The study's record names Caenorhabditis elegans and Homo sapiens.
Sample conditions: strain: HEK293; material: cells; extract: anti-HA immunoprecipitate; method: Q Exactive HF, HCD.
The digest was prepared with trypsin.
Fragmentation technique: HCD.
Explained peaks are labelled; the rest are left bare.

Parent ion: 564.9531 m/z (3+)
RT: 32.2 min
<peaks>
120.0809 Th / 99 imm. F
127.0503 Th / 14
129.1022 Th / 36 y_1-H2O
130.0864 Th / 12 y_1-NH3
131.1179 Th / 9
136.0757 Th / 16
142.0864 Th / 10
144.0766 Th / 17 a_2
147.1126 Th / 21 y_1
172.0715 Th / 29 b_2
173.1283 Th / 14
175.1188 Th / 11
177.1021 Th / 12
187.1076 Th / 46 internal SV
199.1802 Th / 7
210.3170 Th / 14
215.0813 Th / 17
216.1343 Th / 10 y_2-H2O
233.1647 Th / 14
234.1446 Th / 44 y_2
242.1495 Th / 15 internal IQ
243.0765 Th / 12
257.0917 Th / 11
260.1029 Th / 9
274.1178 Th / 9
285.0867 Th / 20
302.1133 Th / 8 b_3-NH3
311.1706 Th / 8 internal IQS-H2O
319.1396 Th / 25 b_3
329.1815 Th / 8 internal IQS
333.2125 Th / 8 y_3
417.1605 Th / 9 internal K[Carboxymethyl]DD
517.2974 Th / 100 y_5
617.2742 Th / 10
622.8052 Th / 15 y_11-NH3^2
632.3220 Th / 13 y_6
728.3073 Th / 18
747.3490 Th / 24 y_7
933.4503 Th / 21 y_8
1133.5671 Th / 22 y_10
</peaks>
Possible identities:
1. NGFIQSLK[Carboxymethyl]DDPSVSK - 0.75
2. something else - 0.25
Measured neutral mass: 1691.837 Da